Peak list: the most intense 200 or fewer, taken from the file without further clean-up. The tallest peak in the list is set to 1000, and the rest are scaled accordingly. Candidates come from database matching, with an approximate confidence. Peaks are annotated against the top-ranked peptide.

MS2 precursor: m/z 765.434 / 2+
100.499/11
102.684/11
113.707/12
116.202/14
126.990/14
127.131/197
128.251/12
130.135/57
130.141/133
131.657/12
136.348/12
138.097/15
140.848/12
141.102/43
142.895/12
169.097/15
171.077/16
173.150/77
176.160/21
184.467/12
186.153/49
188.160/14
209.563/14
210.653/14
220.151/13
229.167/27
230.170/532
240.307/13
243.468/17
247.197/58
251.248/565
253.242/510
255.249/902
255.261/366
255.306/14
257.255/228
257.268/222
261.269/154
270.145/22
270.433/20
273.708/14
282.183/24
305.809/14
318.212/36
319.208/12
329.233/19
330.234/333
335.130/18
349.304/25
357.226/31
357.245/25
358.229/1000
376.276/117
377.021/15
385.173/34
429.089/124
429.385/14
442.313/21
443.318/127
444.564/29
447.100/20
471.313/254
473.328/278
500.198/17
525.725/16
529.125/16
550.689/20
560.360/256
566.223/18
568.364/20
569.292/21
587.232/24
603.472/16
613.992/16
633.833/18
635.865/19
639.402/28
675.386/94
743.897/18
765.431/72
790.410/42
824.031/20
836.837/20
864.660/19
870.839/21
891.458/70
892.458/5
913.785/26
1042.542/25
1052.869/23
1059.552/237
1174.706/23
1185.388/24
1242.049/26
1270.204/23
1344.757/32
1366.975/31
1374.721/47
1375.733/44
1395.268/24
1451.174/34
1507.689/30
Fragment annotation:
m/z 376.276: y1
m/z 473.328: y2
m/z 560.360: y3
m/z 675.386: y4
m/z 790.410: y5
m/z 891.458: y6
m/z 1059.552: y8
m/z 358.229: b1
m/z 471.313: b2
m/z 568.364: b3
m/z 639.402: b4
m/z 330.234: a1
m/z 443.318: a2
m/z 765.431: prec^2
m/z 270.145: PAT internal
m/z 282.183: IPA internal
m/z 385.173: PATD internal
m/z 500.198: PATDD internal
m/z 587.232: PATDDS internal
m/z 230.170: cleaved tag
m/z 127.131: reporter ion
m/z 130.135: reporter ion
m/z 130.141: reporter ion
m/z 892.458: y6 M+1
Proposed sequence: [+229.1629]-QIPATDDSPK[+229.1629]
Match confidence: firm
Competing matches: n/a
Modifications: a TMT 6/10/11-plex tag on the N-terminus and a TMT 6/10/11-plex tag on K10 | Theoretical neutral mass: 1528.8503 Da | Share of listed intensity explained: 46% | Bonds covered: 9 of 9 | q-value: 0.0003 | Order not fixed by the main ion series: none

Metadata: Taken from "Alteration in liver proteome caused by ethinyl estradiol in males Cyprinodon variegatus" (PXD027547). Sample: Cyprinodon variegatus. Sample conditions: run type: fraction series; material: liver; sex: male; TMT mix: 5 ethinyl estradiol 100 ng/L pools and 5 solvent control (DMSO) pools; time: 7 days exposure. Proteins were digested with trypsin. Acquisition instrument: LTQ Orbitrap Elite.